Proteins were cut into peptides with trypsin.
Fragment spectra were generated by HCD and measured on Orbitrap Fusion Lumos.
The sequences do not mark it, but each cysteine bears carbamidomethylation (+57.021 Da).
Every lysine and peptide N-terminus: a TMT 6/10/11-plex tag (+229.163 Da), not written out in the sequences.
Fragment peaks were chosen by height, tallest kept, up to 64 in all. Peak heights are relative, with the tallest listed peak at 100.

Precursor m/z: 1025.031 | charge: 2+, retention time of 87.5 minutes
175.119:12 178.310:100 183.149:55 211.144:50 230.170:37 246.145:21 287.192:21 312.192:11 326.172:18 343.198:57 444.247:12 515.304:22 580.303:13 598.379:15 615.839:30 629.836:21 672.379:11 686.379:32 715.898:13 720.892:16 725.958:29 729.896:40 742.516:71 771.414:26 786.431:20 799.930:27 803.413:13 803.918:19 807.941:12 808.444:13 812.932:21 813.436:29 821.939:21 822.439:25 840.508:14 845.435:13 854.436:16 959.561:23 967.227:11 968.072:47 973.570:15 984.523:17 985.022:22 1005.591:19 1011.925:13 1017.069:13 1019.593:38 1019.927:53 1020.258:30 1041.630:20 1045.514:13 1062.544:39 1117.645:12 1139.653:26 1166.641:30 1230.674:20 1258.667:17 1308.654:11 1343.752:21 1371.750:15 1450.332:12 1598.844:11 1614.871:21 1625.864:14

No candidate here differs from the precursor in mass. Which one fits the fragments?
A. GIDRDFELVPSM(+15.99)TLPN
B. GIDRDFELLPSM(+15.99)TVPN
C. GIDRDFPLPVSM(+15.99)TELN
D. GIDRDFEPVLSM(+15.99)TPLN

Which one? D, GIDRDFEPVLSM(+15.99)TPLN. Matched b and y ions per candidate: 10 for A, 4 for B, 4 for C and 14 for D.

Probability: 0.99
Annotated peaks:
230.17: tag ion
246.15: y2
287.19: b1
312.19: TPL internal
326.17: y3-NH3
343.20: y3
444.25: y4
515.30: b3
580.30: b8++
629.84: b9++
686.38: b10++
720.89: b11-H2O++
729.90: b11++
786.43: b5
803.41: b12++
803.92: b12++ isotope
1045.51: b7-NH3
1062.54: b7
1230.67: a9
1258.67: b9
1343.75: a10
1371.75: b10